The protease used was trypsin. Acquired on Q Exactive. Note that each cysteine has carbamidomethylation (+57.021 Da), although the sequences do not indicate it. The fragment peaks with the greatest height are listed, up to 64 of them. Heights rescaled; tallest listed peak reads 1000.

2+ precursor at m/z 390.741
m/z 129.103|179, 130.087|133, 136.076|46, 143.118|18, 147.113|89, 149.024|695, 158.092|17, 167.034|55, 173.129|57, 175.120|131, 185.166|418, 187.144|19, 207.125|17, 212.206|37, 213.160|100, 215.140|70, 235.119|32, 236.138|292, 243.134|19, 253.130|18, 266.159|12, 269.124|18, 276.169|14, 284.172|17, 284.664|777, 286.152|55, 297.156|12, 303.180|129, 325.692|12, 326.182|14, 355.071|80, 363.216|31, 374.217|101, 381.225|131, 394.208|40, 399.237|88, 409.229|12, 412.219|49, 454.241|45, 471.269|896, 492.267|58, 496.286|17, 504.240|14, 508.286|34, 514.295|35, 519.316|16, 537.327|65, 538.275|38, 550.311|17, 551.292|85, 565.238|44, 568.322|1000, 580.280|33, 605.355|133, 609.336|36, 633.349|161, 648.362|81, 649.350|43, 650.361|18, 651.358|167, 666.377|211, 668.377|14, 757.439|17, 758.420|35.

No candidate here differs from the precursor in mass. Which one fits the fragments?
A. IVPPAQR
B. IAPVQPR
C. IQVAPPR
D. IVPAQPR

A fits best.

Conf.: firm, 99%
Peak assignments:
568.32: y5+
471.27: y4+
284.66: y5++
185.17: a2+
236.14: y4++
175.12: y1+
303.18: y2+
374.22: y3+
213.16: b2+
551.29: y5-NH3+
286.15: y2-NH3+
454.24: y4-NH3+
394.21: int(PPAQ)
650.36: y6-NH3+
158.09: y1-NH3+
297.16: int(PAQ)